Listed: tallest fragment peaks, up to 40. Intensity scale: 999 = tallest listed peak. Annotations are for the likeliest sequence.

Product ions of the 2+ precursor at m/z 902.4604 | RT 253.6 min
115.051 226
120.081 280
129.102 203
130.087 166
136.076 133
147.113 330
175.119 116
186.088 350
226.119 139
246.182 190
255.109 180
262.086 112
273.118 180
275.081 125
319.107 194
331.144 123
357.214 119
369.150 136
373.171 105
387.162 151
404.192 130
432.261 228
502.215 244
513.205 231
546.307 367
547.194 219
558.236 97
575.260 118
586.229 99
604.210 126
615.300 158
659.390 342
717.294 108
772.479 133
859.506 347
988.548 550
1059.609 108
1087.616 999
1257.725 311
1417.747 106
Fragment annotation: 1087.616 [y9], 988.548 [y8], 546.307 [y4], 186.088 [b2], 859.506 [y7], 659.390 [y5], 147.113 [y1], 1257.725 [y11], 432.261 [y3], 115.051 [b1], 547.194 [b5], 129.102 [y1-H2O], 246.182 [y2], 255.109 [b3-H2O], 273.118 [b3], 130.087 [y1-NH3], 387.162 [b4], 369.150 [b4-H2O], 772.479 [y6], 604.210 [b6], 275.081 [internal-NC(+57.02)], 331.144 [internal-C(+57.02)GI], 717.294 [b7], 1417.747 [y12]
Rank 1: (+43.01)-AASNC(+57.02)GIVESILNWVK
Assignment confidence: 99%
Mods: carbamylation on the N-terminus and carbamidomethylation on C5; Theoretical neutral mass: 1802.8985 Da; Precursor error: +4.3 ppm; Bond coverage: 15 of 15; From protein: DNA topoisomerase 2-beta (TOP2B, Q02880); Location: 422-437; Organism: Homo sapiens

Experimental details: Source organism: Homo sapiens. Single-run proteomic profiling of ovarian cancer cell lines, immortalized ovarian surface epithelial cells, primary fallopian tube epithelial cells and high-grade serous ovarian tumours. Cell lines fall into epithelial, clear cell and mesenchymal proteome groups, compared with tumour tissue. Recorded for this sample: material: cell line; strain: SNU119. Digestion protease: trypsin. The technique used to fragment the peptides was HCD.